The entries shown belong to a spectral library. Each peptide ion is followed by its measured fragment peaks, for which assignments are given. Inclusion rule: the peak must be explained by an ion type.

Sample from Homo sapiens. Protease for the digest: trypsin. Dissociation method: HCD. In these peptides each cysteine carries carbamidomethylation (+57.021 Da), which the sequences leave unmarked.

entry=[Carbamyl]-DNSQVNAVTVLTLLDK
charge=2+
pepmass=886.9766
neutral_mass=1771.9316
Ion m/z	INTENSITY %	assignment
101.072	31.3	immonium Q
129.102	67.9	y1-H2O
147.113	57.6	y1
159.040	24.4	b1
201.124	18.7	int. VT
216.099	30.8	int. SQ
262.141	45.1	y2
273.084	46.7	b2
285.157	16.1	int. VNA
332.120	26.5	a3
342.105	76.6	b3-H2O
360.114	67.4	b3
375.225	30.9	y3
470.168	48.8	b4-H2O
488.176	37.5	b4
488.309	30.6	y4
587.246	39.8	b5
589.357	53.6	y5
702.442	44.8	y6
772.320	51.3	b7
902.551	65.1	y8
1001.629	45.2	y9
1072.660	35.7	y10
1186.701	100.0	y11
1285.786	66.4	y12
Conf.: near certain, 99%